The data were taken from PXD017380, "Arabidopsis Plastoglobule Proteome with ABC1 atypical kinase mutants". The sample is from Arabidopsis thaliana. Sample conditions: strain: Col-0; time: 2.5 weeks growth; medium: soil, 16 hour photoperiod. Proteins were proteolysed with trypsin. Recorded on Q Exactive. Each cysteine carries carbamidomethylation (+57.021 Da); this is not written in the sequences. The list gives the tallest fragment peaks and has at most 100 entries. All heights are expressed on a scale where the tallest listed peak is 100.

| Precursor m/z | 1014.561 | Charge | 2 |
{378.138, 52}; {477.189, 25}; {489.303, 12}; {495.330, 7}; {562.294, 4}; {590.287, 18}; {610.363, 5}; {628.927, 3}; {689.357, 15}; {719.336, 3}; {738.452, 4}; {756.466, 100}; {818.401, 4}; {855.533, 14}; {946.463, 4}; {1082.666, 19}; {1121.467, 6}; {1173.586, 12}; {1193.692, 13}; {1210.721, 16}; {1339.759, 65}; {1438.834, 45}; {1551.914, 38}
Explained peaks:
489.303,y4
756.466,y7 +PGI
855.533,y8 +V
1082.666,y10 +NI
1210.721,y11 +Q
1339.759,y12 +E
1438.834,y13 +V
1551.914,y14 +L
378.138,b3 +M[Dioxidation]VD
590.287,b5 +VL
689.357,b6 +V
818.401,b7 +E
946.463,b8 +Q
1173.586,b10 +NI
738.452,y7-H2O
1193.692,y11-NH3
562.294,a5
495.330,int. PGIKV
610.363,int. PGIKVD
Top candidate: M[Dioxidation]VDVLVEQNIVPGIKVDK [probable]
Calculated monoisotopic mass: 2027.0973 Da; Matched intensity: 92%; Backbone bonds with an ion: 9 of 17; Precursor neutral mass: 2027.107 Da